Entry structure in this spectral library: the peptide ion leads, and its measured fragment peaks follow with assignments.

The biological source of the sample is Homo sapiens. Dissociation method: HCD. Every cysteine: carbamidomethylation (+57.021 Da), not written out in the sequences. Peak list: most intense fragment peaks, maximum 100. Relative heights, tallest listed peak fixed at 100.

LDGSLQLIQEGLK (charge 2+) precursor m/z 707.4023
110.072 19
120.081 47
129.103 26 y(1)-H2O
130.086 15 y(1)-NH3
136.076 26
147.113 26 y(1)
157.134 6
159.092 6
159.113 5
169.133 7
173.075 4
173.128 6
175.120 24
183.113 15
183.149 26
185.164 4
187.089 4
187.144 4
197.129 12
199.181 28 int(LI-CO)
200.141 4
201.124 34 a(2)
211.144 12
215.139 7
227.176 26 int(LI)
229.118 43 b(2)
233.129 6
240.135 14
242.078 13 int(DGS-H2O)
242.150 22 int(LQ)
243.133 4
258.146 4 a(3)
260.088 13 int(DGS)
260.196 5 y(2)
261.123 5
266.161 5
286.140 12 b(3)
300.156 4 int(EGL)
305.992 21
309.077 14
317.219 21 y(3)
321.701 14
327.167 16
337.023 7
337.151 6
355.161 33 b(4)-H2O
355.234 7 int(LQL)
358.166 5
373.173 21 b(4)
386.205 5 int(GSLQ)
397.092 4
440.250 4
446.265 38 y(4)
455.776 5 y(8)-H2O(2+)
458.261 6
466.191 4
483.219 4
496.249 6
522.259 5
541.374 4
556.307 14 y(5)-H2O
557.292 19 y(5)-NH3
558.304 4
574.322 45 y(5)
596.297 6
607.341 4
642.395 78
656.349 5
677.338 5
685.322 8
687.405 76 y(6)
692.365 5
727.401 5 b(7)
766.397 7
775.424 5
776.414 17
780.389 4
782.439 4
798.409 6
800.491 81 y(7)
803.422 6
852.533 100
863.456 7
875.468 5
876.471 5
878.435 5
885.503 4
888.523 6
889.348 5
910.526 7
911.523 41 y(8)-NH3
912.509 7
928.549 70 y(8)
988.561 7
1026.510 41
1041.641 33 y(9)
1128.646 5
1185.689 30 y(11)
1238.242 4
1300.714 19 y(12)
Probability: 99%

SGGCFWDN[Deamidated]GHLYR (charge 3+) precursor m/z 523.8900
110.071 18 imm. H
112.087 5 imm. R-NH3
114.066 9
115.050 5 int(GG)
116.017 4
116.070 6
117.066 34 a(2)
120.081 100 imm. F
129.066 2
129.102 15
130.050 2
130.065 28
130.086 2
132.081 7
133.043 41 imm. C(cam)
136.076 23 imm. Y
145.061 58 b(2)
147.113 7
156.076 8
157.060 7
158.092 5 y(1)-NH3
159.091 43 imm. W
170.060 9
171.149 6
175.087 29
175.118 32 y(1)
184.071 9 b(3)-H2O
187.086 6
187.144 2
189.102 2
190.064 9 int(GC-CO)
195.088 2 int(GH)
199.144 6
201.033 10
202.082 13 b(3)
210.109 2
217.097 2
218.059 23 int(GC)
219.108 23
244.164 2
247.085 2
251.150 2 int(HL)
262.149 5
263.084 2
267.149 16
271.103 5
274.118 10 int(WD-CO)
275.080 15 int(GGC)
280.110 21 int(CF-CO)
285.087 5
294.666 12 y(4)(2+)
295.142 4
300.167 2
301.059 7
302.113 2 int(WD)
305.658 2
306.160 23 int(FW-CO)
307.114 8
308.105 5 int(CF)
323.177 11 y(5)(2+)
334.116 6 a(4)
334.154 10 int(FW)
337.124 9
338.181 23 y(2)
341.192 7
343.207 6
344.181 7
362.110 5 b(4)
380.690 18 y(6)(2+)
400.231 4
418.170 2
425.138 2 int(DN[Deamidated]GH)
429.695 6
438.204 22 y(7)(2+)
451.266 22 y(3)
464.159 2
499.298 2
513.725 5
522.236 5 y(8)-H2O(2+)
531.246 20 y(8)(2+)
540.220 2
543.321 5
549.726 2
588.326 8 y(4)
604.777 13 y(9)(2+)
645.346 30 y(5)
652.305 6
676.288 4
687.355 10
731.391 5
753.350 20
760.373 29 y(6)
850.419 8
857.391 7 y(7)-H2O
858.382 7
875.399 68 y(7)
900.421 4
1043.479 2
1061.477 20 y(8)
1208.537 7 y(9)
Probability: 99%

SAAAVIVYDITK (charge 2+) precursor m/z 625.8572
110.073 3
115.088 1 int(AA-CO)
120.082 5
124.625 1
129.104 3 y(1)-H2O
130.088 2 y(1)-NH3
131.083 21 a(2)
133.083 2
136.077 3 imm. Y
143.083 2 int(AA)
144.239 1
147.114 8 y(1)
159.078 38 b(2)
169.099 2
171.115 4 int(AV)
175.121 4
175.930 1
185.094 10
185.167 10 int(VI-CO)
186.125 5
196.969 3
201.126 2
204.136 3
212.105 3 b(3)-H2O
213.162 15 int(VI)
214.120 4 int(AAA)
230.116 62 b(3)
230.151 3 y(2)-H2O
239.095 2
242.152 5 int(AAV)
248.163 10 y(2)
249.163 4
256.006 21
257.984 2
267.970 4
270.021 10
273.158 8 a(4)
274.017 15
283.019 2
283.143 4 b(4)-H2O
284.012 100
284.170 3
284.201 3 int(AVI)
288.204 4
290.148 2
294.146 2
297.032 10
298.017 11
301.154 45 b(4)
310.179 2
311.178 2
315.043 30
318.277 2
329.185 3
355.200 4
361.248 10 y(3)
372.229 9 a(5)
378.170 13 int(VYD)
382.212 8 b(5)-H2O
392.188 3 int(YDI)
394.944 8
400.225 18 b(5)
427.547 2
441.983 5
453.983 16
455.972 13
463.260 3
465.965 16
471.994 27
476.277 13 y(4)
479.972 19
483.003 7
483.994 8
491.256 13 int(IVYD)
496.999 26
497.984 10
507.975 63
509.997 7
511.008 4
513.308 3 b(6)
520.999 4
521.980 3
539.010 9
555.826 3
571.892 2
592.306 3
604.339 5
607.327 3
633.328 11
639.342 37 y(5)
694.806 2
738.410 50 y(6)
746.404 5
845.421 3
851.494 88 y(7)
950.564 35 y(8)
1021.601 21 y(9)
1092.633 13 y(10)
1182.199 3
Probability: 99%

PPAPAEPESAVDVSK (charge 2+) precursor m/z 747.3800
116.456 3
126.056 7
129.104 31 y(1)-H2O
130.087 10 y(1)-NH3
130.256 2
136.076 2
141.103 10 int(PA-CO)
147.114 31 y(1)
167.119 5 a(2)
169.098 26 int(PA)
169.255 3
172.149 3
175.487 4
179.567 3
195.114 31 b(2)
203.171 3
215.105 7 int(VD)
216.136 19 y(2)-H2O
227.105 5 int(EP)
234.147 87 y(2)
238.156 9 a(3)
240.135 4 int(APA)
266.152 70 b(3)
266.601 4
284.008 4
286.141 6 int(AVD)
298.142 34 int(PAE)
313.026 6
333.215 45 y(3)
369.182 9 int(APAE)
429.707 7
434.244 15 b(5)
438.707 6
448.243 32 y(4)
465.226 26
474.232 5
509.994 5
512.250 17
535.295 5 a(6)
547.316 8 y(5)
563.287 82 b(6)
581.277 6
599.271 20 int(PESAVD)
603.176 5
614.811 64 y(12)(2+)
650.330 20 y(13)(2+)
682.315 7
698.862 30 y(14)(2+)
705.383 22 y(7)
713.342 6
738.378 19 precursor-H2O(2+)
738.880 25 precursor-H2O(2+) 13C
781.379 7
789.384 20 b(8)
858.411 6 b(9)-H2O
876.422 18 b(9)
896.412 18
911.404 6
931.481 89 y(9)
947.454 37 b(10)
1018.527 8 a(11)
1046.526 23 b(11)
1060.533 9 y(10)
1131.557 6 y(11)
1161.550 100 b(12)
1163.572 9
1210.642 6
1228.614 83 y(12)
1234.856 5
1260.621 28 b(13)
1299.659 16 y(13)
1396.737 8
Probability: 90%